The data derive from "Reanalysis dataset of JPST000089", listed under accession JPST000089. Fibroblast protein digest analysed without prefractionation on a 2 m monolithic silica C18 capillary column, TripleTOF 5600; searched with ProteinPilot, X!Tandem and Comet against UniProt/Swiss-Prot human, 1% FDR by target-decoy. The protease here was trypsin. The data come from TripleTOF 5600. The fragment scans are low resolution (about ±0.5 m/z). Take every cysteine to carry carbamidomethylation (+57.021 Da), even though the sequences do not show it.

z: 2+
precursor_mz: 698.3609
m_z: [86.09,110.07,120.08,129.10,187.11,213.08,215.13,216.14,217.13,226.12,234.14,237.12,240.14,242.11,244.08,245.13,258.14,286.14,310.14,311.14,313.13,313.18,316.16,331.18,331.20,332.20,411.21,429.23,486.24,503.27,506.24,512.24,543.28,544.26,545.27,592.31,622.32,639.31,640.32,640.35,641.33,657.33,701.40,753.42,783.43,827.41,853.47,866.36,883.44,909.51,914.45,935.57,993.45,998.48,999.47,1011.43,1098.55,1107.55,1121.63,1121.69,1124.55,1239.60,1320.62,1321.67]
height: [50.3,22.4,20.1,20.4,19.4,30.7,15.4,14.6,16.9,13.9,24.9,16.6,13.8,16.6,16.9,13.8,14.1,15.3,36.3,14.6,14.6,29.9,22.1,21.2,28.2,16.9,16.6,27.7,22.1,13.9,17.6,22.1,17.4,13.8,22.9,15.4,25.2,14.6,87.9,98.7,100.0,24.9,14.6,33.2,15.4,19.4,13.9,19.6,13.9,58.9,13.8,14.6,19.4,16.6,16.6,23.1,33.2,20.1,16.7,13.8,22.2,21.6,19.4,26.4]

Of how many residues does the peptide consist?
Peptide length = 14 residues.

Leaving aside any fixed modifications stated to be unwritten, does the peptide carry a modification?
No modifications to list.

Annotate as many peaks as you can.
y5+ 429.23
y8+ +RHM 853.47
y10+ +TG 1011.43
y10++ 506.24
y12+ +LD 1239.60
b5+ 486.24
b6+ +G 543.28
b11+ 1121.63
y2-NH3+ 187.11
y3-NH3+ 258.14
y5-H2O+ 411.21
y10-H2O+ 993.45
y13-H2O+ 1320.62
y13-NH3+ 1321.67
a3+ 242.11
a2+ or y1-H2O+ 129.10
immonium L/I 86.09
immonium H 110.07

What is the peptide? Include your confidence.
GVLDTGRHMPGAGK (confidence 98%)

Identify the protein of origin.
Isoform 1 of Tafazzin (TAFAZZIN, Q16635-1), residues 136 to 149; the same sequence is also encoded elsewhere (other genes: 2).

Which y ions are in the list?
y5, y8, y10 and y12.

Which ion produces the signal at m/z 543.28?
mz=543.28; ion=b6+; description=the first 6 residues (GVLDTG), charge 1+